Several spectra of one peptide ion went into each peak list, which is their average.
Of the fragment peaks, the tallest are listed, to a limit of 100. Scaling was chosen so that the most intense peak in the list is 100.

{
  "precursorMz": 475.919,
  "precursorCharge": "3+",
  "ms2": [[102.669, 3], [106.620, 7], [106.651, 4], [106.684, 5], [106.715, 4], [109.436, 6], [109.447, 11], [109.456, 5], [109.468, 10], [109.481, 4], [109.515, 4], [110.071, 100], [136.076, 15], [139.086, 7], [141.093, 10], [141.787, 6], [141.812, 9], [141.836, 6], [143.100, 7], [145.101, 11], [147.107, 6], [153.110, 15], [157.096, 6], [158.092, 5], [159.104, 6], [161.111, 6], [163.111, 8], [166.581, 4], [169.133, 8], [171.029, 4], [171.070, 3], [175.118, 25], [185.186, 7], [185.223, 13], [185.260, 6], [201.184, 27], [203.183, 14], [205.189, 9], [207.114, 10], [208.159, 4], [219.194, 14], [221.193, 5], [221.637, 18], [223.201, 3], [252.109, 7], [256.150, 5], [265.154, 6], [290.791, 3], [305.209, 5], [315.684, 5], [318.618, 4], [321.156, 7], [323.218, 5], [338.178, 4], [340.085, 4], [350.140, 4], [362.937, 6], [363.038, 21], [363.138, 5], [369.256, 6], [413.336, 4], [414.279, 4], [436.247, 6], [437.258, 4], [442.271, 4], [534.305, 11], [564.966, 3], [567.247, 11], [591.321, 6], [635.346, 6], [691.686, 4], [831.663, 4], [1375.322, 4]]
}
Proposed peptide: [iTRAQ8plex]-HSFDTPVYR (high)
Modifications: an iTRAQ 8-plex tag on the N-terminus
Calculated mass: 1424.7355 Da
Share of listed intensity explained: 35%
Bond coverage: 7 of 8
Protein: V-type proton ATPase subunit C (VHA-C, Q9SDS7)
Residues: 30-38
Protein's organism: Arabidopsis thaliana
Annotated peaks:
* 175.118 = y1 +R
* 338.178 = y2 +Y
* 437.258 = y3 +V
* 534.305 = y4 +P
* 635.346 = y5 +T
* 442.271 = b1 +[iTRAQ8plex]-H
* 221.637 = b1(2+)
* 265.154 = b2(2+) +S
* 158.092 = y1-NH3
* 321.156 = y2-NH3
* 256.150 = b2-H2O(2+)
* 414.279 = a1
* 110.071 = H immonium
* 136.076 = Y immonium
* 305.209 = tag ion

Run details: Origin (species): Arabidopsis thaliana. Fragment ions were generated by HCD.